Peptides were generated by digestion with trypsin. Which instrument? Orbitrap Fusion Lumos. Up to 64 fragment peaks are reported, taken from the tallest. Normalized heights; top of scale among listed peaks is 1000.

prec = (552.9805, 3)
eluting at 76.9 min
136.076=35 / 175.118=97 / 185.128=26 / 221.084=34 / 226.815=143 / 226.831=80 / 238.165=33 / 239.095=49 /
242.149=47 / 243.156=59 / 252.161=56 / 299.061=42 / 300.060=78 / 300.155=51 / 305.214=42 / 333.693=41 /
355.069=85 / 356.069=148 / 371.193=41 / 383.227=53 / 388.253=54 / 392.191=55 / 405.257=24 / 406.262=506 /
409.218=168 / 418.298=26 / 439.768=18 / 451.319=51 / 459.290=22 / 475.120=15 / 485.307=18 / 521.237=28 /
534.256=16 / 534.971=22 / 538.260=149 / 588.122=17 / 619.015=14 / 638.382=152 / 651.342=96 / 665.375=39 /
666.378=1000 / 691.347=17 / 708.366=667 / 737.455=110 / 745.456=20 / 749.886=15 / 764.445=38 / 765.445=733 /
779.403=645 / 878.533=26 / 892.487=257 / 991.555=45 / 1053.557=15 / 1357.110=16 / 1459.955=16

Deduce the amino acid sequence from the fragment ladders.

The precursor appears at m/z 552.9805 with charge 3+; its neutral mass is 1655.920 Da.

Series: y; read from: C-terminus; start: water plus a proton (19.018):
y1 175.118: +156.100 = R
y3 409.218: +234.100 = possibly A + Y, or F + S, or H + P (order not shown)
y4 538.260: +129.042 = E
y5 651.342: +113.082 = L/I
y6 708.366: +57.024 = G
y7 779.403: +71.037 = A
y8 892.487: +113.084 = L/I
y9 991.555: +99.068 = V
Beyond the last y ion, up to the whole peptide (MH+): 665.37 = a stretch of undetermined residues

The b series goes from the N-terminus, and its starting value is a proton (1.007):
b1 406.262: +405.255 = T with the terminal +304.21
b3 666.378: +260.116 = possibly L/I + M(+15.99), or P + Y (order not shown)
b4 765.445: +99.067 = V
b5 878.533: +113.088 = L/I

Together the steps give (+304.21)-T(260.116 Da)VLAGLE(234.100 Da)R, with each open stretch written as its mass. Each L may be isoleucine.

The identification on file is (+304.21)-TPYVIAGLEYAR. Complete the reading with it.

- PY: calculated 260.116, observed 260.116
- YA: calculated 234.100, observed 234.100
Whole peptide: calculated 1655.921 Da, measured 1655.920.

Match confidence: 0.99
Annotated peaks: Y immonium = 136.076; y_1 = 175.118; internal-IA = 185.128; internal-IAG = 242.149; internal-GLE = 300.155; whole tag = 305.214; internal-AGLE = 371.193; y_3-17 = 392.191; b_1 = 406.262; y_3 = 409.218; b_2-18 = 485.307; y_4-17 = 521.237; y_4 = 538.260; a_3 = 638.382; y_5 = 651.342; b_3 = 666.378; y_6 = 708.366; a_4 = 737.455; b_4 = 765.445; y_7 = 779.403; b_5 = 878.533; y_8 = 892.487; y_9 = 991.555